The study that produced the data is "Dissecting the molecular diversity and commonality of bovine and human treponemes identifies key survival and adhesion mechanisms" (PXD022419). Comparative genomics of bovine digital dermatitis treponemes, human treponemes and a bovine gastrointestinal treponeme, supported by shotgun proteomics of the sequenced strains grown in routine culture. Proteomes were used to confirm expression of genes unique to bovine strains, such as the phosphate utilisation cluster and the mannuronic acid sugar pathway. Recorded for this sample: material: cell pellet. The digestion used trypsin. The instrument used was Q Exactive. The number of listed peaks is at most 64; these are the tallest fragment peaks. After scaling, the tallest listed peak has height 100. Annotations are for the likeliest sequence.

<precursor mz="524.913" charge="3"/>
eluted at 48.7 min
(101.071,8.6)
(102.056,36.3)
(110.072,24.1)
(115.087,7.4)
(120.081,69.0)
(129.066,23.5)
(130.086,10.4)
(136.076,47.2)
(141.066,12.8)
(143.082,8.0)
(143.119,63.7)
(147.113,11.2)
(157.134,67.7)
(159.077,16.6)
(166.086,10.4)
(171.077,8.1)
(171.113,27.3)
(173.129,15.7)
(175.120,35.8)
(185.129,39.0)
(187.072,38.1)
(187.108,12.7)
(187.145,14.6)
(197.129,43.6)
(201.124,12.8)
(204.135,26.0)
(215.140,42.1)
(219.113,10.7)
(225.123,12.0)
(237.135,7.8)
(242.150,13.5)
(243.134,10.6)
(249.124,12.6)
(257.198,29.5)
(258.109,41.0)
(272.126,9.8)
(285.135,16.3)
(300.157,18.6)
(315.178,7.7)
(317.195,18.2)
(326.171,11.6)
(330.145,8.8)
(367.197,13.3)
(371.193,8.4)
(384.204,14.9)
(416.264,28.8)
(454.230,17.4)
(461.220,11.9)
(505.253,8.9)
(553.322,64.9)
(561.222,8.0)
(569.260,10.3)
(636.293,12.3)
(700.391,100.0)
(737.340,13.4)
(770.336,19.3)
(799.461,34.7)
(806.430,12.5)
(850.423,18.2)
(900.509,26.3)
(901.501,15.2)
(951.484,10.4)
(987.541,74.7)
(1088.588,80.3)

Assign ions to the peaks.
147.113 (y1), 204.135 (y2), 367.197 (y3), 454.230 (y4), 569.260 (y5), 285.135 (y5++), 770.336 (y7), 171.113 (b2), 300.157 (b3), 130.086 (y1-NH3), 187.108 (y2-NH3), 143.119 (a2), 258.109 (int. AAD), 102.056 (imm E), 120.081 (imm F), 136.076 (imm Y)

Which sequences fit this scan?
  GLEFAADVSNDSYGK - almost certain
Looks chimeric with: IAGELTSTVFHVAAR, charge 3, m/z 524.63; its peaks: 175.120 (y1), 185.129 (b2), 242.150 (b3), 317.195 (y3), 371.193 (b4), 416.264 (y4), 553.322 (y5), 700.391 (y6), 799.461 (y7), 900.509 (y8), 987.541 (y9), 1088.588 (y10)